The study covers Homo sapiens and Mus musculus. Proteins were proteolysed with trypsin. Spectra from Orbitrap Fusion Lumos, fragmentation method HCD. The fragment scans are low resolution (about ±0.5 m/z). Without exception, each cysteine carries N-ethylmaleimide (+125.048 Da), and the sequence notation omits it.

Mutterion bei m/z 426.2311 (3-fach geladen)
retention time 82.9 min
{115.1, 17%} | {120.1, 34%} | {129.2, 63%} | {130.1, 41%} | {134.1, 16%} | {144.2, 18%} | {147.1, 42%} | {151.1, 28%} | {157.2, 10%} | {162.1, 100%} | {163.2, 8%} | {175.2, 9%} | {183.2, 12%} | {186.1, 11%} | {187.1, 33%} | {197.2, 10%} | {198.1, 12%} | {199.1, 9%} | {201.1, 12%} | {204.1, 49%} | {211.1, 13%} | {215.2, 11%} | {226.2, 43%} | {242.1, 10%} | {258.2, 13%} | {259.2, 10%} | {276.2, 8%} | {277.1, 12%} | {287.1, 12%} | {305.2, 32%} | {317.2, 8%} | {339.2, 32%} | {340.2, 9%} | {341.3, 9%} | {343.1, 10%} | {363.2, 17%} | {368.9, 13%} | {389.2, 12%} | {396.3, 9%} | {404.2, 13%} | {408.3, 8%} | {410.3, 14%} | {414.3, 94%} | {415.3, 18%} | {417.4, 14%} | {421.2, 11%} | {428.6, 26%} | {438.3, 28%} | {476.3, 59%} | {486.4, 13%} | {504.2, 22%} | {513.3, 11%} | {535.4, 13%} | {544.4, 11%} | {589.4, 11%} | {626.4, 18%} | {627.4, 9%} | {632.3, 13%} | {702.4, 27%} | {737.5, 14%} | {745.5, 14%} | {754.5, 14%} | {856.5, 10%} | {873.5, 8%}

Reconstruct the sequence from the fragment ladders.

Neutral mass 1275.671 Da (precursor m/z 426.2311, 3+).

From the C-terminus, the y series, with water plus one proton (19.018) as its origin:
y1 147.1: +128.1 = K/Q
y2 276.2: +129.1 = E
y3 389.2: +113.0 = L/I
y4 504.2: +115.0 = D
y5 632.3: +128.1 = K/Q
y6 745.5: +113.2 = L/I
y7 873.5: +128.0 = K/Q
Subtracting the last y ion from MH+: 403.2 = an open gap

Take a proton (1.007) as the start and read the b series from the N-terminus:
b ion 305.2: +304.2 = an open gap
b ion 404.2: +99.0 = V

Putting the steps together: [304.2 Da]V(K/Q)L(K/Q)DLE(K/Q). This is not a full sequence. L stands for leucine or isoleucine, which have the same mass.

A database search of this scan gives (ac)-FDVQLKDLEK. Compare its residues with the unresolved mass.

(ac)-FD accounts for the 304.2 gap (calc. 304.106).
Calculated mass 1275.671 Da; observed 1275.671 Da.

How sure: very likely
Peaks accounted for: 162.1 is a(1), 129.2 is y(1)-H2O, 147.1 is y(1), 120.1 is Imm-F, 305.2 is b(2), 504.2 is y(4), 745.5 is y(6), 404.2 is b(3), 632.3 is y(5), 389.2 is y(3), 277.1 is a(2), 287.1 is b(2)-H2O, 544.4 is y(9)++, 873.5 is y(7), 276.2 is y(2)